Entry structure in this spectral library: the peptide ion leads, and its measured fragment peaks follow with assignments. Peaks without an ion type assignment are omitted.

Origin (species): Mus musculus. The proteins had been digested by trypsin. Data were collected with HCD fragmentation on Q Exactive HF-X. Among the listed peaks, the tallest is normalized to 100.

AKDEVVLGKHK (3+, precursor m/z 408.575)
86.097	34	L/I immonium
110.072	32	H immonium
129.103	100	y1-H2O
147.113	17	y1
266.161	15	y2-H2O
284.172	24	y2
344.145	11	int DEV
469.289	27	y4
530.301	8	b10-H2O++
543.278	17	b5
582.371	26	y5
642.344	8	b6
681.444	9	y6
How sure: 0.99

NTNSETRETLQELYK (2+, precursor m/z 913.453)
129.102	62	y1-H2O
130.086	26	y1-NH3
136.076	39	Y immonium
147.113	49	y1
188.103	12	a2
216.098	29	b2
258.109	14	int QE
292.166	11	y2-H2O
310.176	100	y2
371.193	11	int LQE
417.176	5	b4
423.261	32	y3
534.289	9	y4-H2O
552.303	22	y4
565.257	6	b10-NH3++
637.805	19	b11++
680.358	11	y5
693.314	13	b12-H2O++
693.811	16	b12-NH3++
702.324	52	b12++
904.935	51	precursor-NH3++
1033.457	13	b9
1146.538	28	b10
1274.595	20	b11
1280.676	7	y10
1403.636	51	b12
1516.733	47	b13
1610.803	7	y13
1679.799	22	b14
How sure: 0.99

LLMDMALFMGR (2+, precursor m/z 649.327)
104.053	20	M immonium
120.081	21	F immonium
175.119	10	y1
199.181	100	a2
227.176	53	b2
232.141	8	y2
247.075	13	int MD
316.170	3	int MAL
318.112	5	int DMA
360.158	10	int LMD
363.180	10	y3
378.116	6	int MDM
431.196	5	int DMAL
449.153	4	int MDMA
473.243	5	b4
491.199	2	int LMDM
493.219	3	y4-NH3
510.250	24	y4
623.334	26	y5
694.370	32	y6
825.411	30	y7
940.438	41	y8
1053.460	1	y9-H2O
1071.479	63	y9
1184.566	7	y10
How sure: 0.99

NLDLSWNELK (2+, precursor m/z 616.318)
86.097	80	L/I immonium
87.056	8	a1
88.040	16	D immonium
129.102	27	y1-H2O
147.113	17	y1
200.139	100	a2
228.134	39	b2
326.135	4	b3-NH3
343.161	14	b3
389.240	5	y3
430.173	3	int WNE
689.362	10	y5
776.394	20	y6
889.477	14	y7
986.491	2	y8-H2O
1004.504	34	y8
How sure: 0.99